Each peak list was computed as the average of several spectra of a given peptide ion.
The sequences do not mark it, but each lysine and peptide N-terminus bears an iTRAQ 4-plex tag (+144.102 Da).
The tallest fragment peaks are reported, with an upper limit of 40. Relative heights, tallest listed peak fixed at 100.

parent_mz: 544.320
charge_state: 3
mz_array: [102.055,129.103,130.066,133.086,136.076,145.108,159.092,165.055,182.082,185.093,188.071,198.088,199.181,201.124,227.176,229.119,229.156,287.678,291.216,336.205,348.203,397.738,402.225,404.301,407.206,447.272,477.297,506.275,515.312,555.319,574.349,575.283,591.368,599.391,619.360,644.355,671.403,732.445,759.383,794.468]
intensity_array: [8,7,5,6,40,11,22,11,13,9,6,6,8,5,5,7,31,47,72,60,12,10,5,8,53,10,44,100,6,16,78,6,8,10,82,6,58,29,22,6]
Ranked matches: {"FDVILIDPPWK": "99%"}
Chemical formula: C75[13C]6H123N15[15N]2O18
Calculated monoisotopic mass: 1629.9374 Da
Matched intensity: 73%
Residues the ladder does not order: F1-D2, I6-D7
Annotation:
291.216	y1 +K
477.297	y2 +W
574.349	y3 +P
287.678	y3²⁺
671.403	y4 +P
336.205	y4²⁺
407.206	b2 +FD
506.275	b3 +V
619.360	b4 +I
732.445	b5 +L
591.368	a4
199.181	internal-IL-CO
201.124	internal-ID-CO
227.176	internal-IL
229.119	internal-ID
159.092	imm W
145.108	whole tag

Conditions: Taxon: Plasmodium falciparum. Ions fragmented via HCD.